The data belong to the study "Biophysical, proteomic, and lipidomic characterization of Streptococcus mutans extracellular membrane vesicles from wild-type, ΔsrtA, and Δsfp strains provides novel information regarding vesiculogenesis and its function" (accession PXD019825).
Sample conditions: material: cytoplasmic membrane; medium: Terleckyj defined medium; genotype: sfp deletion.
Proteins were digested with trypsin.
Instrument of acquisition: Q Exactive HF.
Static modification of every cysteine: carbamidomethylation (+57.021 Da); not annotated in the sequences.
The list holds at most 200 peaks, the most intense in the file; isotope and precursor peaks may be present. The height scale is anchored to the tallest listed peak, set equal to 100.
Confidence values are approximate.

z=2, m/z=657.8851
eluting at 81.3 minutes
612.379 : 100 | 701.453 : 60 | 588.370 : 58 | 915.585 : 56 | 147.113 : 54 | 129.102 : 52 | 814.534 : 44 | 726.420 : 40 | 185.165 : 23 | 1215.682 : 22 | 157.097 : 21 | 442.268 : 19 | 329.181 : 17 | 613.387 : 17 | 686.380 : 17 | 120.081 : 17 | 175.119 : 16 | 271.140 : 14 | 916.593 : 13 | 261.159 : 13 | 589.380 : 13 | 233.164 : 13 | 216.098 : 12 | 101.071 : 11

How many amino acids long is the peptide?
Number of residues: 12.

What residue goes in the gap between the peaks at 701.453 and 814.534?
The gap amounts to 113.081; the matching residue is leucine or isoleucine (L/I) at residue mass 113.084.

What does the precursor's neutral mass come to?
Take the m/z, subtract 1.00728, multiply what remains by 2, and you get 1313.756 Da.

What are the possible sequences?
VGNETLLSQIIK
Confidence: 99%

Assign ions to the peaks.
y1	147.113
y5	588.370
y6	701.453
y7	814.534
y8	915.585
y11	1215.682
b2	157.097
b3	271.140
a2	129.102
internal SQ	216.098
internal LSQ	329.181
internal LLSQ	442.268
imm Q	101.071
y8 M+1	916.593

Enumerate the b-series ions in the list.
b2 and b3.

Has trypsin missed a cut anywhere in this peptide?
No site was missed.

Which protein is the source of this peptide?
Copper-exporting P-type ATPase (IGS65_005740, A0AAX1K0A7), residues 317 to 328 (not unique: other genes encoding it, 1).

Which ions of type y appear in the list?
y1, y5, y6, y7, y8 and y11.